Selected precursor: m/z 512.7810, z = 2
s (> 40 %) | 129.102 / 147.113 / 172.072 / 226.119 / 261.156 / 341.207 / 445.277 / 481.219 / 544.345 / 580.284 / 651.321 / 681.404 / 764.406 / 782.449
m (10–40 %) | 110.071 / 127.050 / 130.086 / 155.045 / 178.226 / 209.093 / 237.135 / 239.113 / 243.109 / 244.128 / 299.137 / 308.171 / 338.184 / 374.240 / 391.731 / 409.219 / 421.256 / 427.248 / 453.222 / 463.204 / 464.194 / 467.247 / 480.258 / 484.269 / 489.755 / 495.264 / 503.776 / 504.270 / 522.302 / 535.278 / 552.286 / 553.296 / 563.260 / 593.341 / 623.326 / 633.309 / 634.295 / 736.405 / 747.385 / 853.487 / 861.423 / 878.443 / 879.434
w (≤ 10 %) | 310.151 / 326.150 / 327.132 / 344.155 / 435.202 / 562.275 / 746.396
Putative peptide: GNATHVAINK, probability 99%
Molecular formula: C43H73N15O14; Theoretical neutral mass: 1023.5461 Da; Matched intensity: 85%; Cleavages seen: 9 of 9; Stretches of unproven order: none
Labelled peaks: 147.113 -> y1 | 261.156 -> y2 | 374.240 -> y3 | 445.277 -> y4 | 544.345 -> y5 | 681.404 -> y6 | 341.207 -> y6^2+ | 782.449 -> y7 | 391.731 -> y7^2+ | 853.487 -> y8 | 427.248 -> y8^2+ | 484.269 -> y9^2+ | 172.072 -> b2 | 243.109 -> b3 | 344.155 -> b4 | 481.219 -> b5 | 580.284 -> b6 | 651.321 -> b7 | 764.406 -> b8 | 878.443 -> b9 | 129.102 -> y1-H2O | 130.086 -> y1-NH3 | 244.128 -> y2-NH3 | 155.045 -> b2-NH3 | 326.150 -> b4-H2O | 327.132 -> b4-NH3 | 463.204 -> b5-H2O | 464.194 -> b5-NH3 | 562.275 -> b6-H2O | 563.260 -> b6-NH3 | 633.309 -> b7-H2O | 634.295 -> b7-NH3 | 746.396 -> b8-H2O | 747.385 -> b8-NH3 | 861.423 -> b9-NH3 | 453.222 -> a5 | 552.286 -> a6 | 623.326 -> a7 | 736.405 -> a8 | 503.776 -> parent-H2O^2+ | 504.270 -> parent-NH3^2+ | 237.135 -> internal-HV | 239.113 -> internal-TH | 308.171 -> internal-HVA | 310.151 -> internal-ATH | 338.184 -> internal-THV | 409.219 -> internal-ATHV | 421.256 -> internal-HVAI | 110.071 -> immonium H

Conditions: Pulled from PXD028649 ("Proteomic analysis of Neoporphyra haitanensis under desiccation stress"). Biological source: Pyropia haitanensis. Sample conditions: material: thalli; treatment: desiccation to 5% relative water content. Digestion enzyme: trypsin. Mass spectrometer: Orbitrap Fusion Lumos. Fragmentation method: HCD.